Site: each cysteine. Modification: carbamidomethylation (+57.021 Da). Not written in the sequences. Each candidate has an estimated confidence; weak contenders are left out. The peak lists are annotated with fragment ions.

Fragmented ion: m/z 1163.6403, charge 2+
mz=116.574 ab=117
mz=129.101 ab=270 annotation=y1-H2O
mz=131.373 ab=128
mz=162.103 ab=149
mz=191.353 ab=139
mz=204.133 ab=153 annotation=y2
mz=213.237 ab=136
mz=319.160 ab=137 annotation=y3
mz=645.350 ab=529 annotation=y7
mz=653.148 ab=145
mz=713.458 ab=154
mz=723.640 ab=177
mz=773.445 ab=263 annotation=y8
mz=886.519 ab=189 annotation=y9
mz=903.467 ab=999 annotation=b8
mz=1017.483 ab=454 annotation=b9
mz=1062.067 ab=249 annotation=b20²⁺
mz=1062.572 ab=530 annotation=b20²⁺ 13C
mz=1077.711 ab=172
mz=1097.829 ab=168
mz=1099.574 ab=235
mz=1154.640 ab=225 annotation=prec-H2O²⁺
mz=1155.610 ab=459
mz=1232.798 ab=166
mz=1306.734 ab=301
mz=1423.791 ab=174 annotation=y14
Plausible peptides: {"GLRDFAKDNPNLVIKGGVLDGK": "high, 90%"}
Elemental formula: C103H172N30O31 | Theoretical neutral mass: 2325.2805 Da | Precursor error: -6.2 ppm | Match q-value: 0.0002 | Measured neutral mass: 2325.266 Da

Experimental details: The sample was taken from Streptomyces coelicolor A3(2). YEME cultures treated with 0.25 µg/ml tetracycline for 2 h; 70S ribosomes purified by sucrose gradient, urea denatured, reduced, alkylated, trypsin digested, C18 cleaned; nanoLC C18 100 min gradient, Q Exactive HCD, label-free quantification in MaxQuant. Conditions of this sample: strain: A3(2); material: 70S ribosome fraction; genotype: wild type; treatment: untreated. The protein sample was treated with trypsin for digestion. MS/MS on Q Exactive, fragmentation by HCD.